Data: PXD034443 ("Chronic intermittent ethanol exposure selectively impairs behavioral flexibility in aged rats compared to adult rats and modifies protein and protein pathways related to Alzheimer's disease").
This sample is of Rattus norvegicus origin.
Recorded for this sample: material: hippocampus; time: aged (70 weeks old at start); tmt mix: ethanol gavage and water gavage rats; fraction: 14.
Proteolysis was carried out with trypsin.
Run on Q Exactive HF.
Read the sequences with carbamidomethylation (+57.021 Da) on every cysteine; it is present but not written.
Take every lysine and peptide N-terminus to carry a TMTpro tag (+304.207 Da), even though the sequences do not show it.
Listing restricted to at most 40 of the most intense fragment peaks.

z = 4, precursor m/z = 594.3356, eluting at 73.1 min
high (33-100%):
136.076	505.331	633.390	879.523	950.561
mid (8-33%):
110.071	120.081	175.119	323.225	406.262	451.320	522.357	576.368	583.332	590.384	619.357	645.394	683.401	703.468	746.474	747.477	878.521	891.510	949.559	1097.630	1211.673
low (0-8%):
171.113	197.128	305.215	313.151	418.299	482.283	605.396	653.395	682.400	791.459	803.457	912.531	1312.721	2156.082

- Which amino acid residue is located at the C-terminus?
  Arginine (R)

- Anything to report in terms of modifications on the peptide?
  No modification to report.

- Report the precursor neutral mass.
  Neutral mass = 4 × (m/z − 1.00728) = 2373.313 Da.

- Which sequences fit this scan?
  TVQLYGPTNFAPVVTHVAR (0.99)

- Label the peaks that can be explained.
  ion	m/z
immonium H	110.07
immonium F	120.08
immonium Y	136.08
int VA	171.11
y1	175.12
int PV	197.13
cleaved tag	305.22
int PTN	313.15
b1	406.26
y4	482.28
b2	505.33
y5	583.33
a3	605.40
b3	633.39
y6	682.40
b4	746.47
y8	878.52
y9	949.56

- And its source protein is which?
  Copine-5 (Cpne5, A0A8I6A0U5), residues 442 to 460.